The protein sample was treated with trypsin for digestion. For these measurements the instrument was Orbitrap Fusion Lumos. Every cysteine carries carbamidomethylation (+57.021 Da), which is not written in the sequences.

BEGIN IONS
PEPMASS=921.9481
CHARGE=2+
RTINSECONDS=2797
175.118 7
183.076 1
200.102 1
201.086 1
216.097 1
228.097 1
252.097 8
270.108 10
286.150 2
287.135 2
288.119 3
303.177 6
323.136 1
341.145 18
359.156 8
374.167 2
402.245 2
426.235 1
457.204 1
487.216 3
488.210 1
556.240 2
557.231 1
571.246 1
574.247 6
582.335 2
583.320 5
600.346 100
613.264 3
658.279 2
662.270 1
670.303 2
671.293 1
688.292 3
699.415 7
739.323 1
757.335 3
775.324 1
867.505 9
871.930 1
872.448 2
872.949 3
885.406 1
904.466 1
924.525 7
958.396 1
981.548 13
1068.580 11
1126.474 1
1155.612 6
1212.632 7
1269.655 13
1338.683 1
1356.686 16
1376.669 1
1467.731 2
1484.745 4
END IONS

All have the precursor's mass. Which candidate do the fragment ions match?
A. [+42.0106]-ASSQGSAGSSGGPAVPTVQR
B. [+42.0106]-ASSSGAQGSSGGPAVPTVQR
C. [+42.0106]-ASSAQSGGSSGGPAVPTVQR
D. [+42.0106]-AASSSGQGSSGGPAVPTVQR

Best fit: C

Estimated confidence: 0.99
Matched peaks:
175.118,y(1)
183.076,b(2)-H2O
200.102,internal AQ
201.086,b(2)
216.097,internal QS
270.108,b(3)-H2O
286.150,y(2)-NH3
287.135,internal SAQ
288.119,b(3)
303.177,y(2)
341.145,b(4)-H2O
359.156,b(4)
374.167,internal SSAQ
402.245,y(3)
426.235,internal PTVQ
487.216,b(5)
556.240,b(6)-H2O
574.247,b(6)
582.335,y(5)-H2O
583.320,y(5)-NH3
600.346,y(5)
613.264,b(7)-H2O
688.292,b(8)
699.415,y(6)
775.324,b(9)
867.505,y(8)
924.525,y(9)
981.548,y(10)
1068.580,y(11)
1126.474,b(14)-H2O
1155.612,y(12)
1212.632,y(13)
1269.655,y(14)
1338.683,y(15)-H2O
1356.686,y(15)
1467.731,y(16)-NH3
1484.745,y(16)